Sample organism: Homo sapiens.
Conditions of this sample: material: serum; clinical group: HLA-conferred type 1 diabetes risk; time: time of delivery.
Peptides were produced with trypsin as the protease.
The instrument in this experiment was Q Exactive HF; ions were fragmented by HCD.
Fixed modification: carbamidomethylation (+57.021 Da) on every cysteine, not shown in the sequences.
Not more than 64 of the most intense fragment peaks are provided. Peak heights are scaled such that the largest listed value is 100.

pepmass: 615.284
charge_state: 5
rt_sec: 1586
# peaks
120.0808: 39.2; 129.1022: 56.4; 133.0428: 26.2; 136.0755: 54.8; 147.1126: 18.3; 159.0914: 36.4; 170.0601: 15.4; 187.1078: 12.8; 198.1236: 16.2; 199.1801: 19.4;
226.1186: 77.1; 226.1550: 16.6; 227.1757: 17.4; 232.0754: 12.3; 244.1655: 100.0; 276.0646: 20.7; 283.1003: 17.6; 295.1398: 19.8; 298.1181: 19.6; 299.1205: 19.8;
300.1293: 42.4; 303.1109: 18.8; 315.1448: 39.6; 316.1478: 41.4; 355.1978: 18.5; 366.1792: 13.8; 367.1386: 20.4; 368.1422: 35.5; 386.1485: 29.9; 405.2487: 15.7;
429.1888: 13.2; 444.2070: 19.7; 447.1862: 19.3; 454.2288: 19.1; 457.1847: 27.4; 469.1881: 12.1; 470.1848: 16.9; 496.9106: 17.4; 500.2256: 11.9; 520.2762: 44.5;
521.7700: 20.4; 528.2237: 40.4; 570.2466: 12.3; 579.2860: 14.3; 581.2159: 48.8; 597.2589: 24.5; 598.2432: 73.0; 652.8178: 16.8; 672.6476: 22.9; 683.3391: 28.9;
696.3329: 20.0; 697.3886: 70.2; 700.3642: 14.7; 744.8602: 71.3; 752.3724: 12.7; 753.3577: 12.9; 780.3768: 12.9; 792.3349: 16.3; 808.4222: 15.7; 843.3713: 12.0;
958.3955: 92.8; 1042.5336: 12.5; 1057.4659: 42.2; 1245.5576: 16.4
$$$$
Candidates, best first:
- KLYDYCDVPQCAAPSFDCGKPQVEPK (99%)
Mods: only the fixed ones; Theoretical neutral mass: 3071.3827 Da; Matched intensity: 63%; Cleavages seen: 16 of 25; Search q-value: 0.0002; Protein: Plasminogen (PLG, P00747); Residues: 550-575; Neutral mass: 3071.384 Da; Order not shown by the fragments: K1-Y3, P9-A12, C18-K20, P21-V23
Peaks accounted for:
147.1126: y1
244.1655: y2
187.1078: y3++
697.3886: y6
1042.5336: y9
521.7700: y9++
579.2860: y10++
652.8178: y11++
696.3329: y12++
744.8602: y13++
496.9106: y13+++
780.3768: y14++
672.6476: y18+++
405.2487: b3
520.2762: b4
683.3391: b5
843.3713: b6
958.3955: b7
1057.4659: b8
129.1022: y1-H2O
226.1550: y2-H2O
355.1978: y3-H2O
198.1236: internal-PQ-CO
226.1186: internal-PQ
232.0754: internal-CA
276.0646: internal-CD
303.1109: internal-CAA
386.1485: internal-PQC
447.1862: internal-PSFD
454.2288: internal-PQVE
457.1847: internal-PQCA
528.2237: internal-PQCAA
120.0808: immonium F
133.0428: immonium C(cam)
136.0755: immonium Y